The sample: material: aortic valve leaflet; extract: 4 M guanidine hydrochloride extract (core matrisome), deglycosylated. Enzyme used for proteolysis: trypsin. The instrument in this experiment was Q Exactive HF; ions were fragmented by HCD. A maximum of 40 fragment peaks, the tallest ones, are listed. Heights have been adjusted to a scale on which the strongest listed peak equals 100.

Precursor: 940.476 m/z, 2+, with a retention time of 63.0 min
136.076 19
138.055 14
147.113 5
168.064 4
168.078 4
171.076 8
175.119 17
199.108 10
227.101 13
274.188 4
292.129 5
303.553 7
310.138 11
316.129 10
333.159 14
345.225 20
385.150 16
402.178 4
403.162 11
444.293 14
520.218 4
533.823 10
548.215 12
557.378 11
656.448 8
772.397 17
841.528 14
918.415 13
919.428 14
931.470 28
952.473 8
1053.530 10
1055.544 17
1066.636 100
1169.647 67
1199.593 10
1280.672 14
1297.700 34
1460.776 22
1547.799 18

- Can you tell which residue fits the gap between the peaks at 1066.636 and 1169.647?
  gap=103.011; residue=cysteine (C); residue mass=103.009

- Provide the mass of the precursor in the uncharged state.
  1878.937 Da, found by subtracting 1.00728 from the m/z and multiplying the difference by 2.

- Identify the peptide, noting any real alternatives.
  QGFSYQCPQGQVIVAVR
P(correct): 0.99
Lower-ranked matches: n/a

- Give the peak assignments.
  136.076 is Y immonium, 168.078 is b2-H2O+, 175.119 is y1+, 274.188 is y2+, 292.129 is internal YQ, 316.129 is b3-NH3+, 333.159 is b3+, 345.225 is y3+, 402.178 is b4-H2O+, 403.162 is b4-NH3+, 444.293 is y4+, 533.823 is y10++, 557.378 is y5+, 656.448 is y6+, 841.528 is y8+, 931.470 is parent-H2O++, 1066.636 is y10+, 1169.647 is y11+, 1280.672 is y12-NH3+, 1297.700 is y12+, 1460.776 is y13+, 1547.799 is y14+

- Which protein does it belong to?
  Dermatopontin (DPT, Q07507), residues 44 to 60.

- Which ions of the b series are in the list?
  b3.

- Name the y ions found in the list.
  y1, y2, y3, y4, y5, y6, y8, y10, y11, y12, y13 and y14.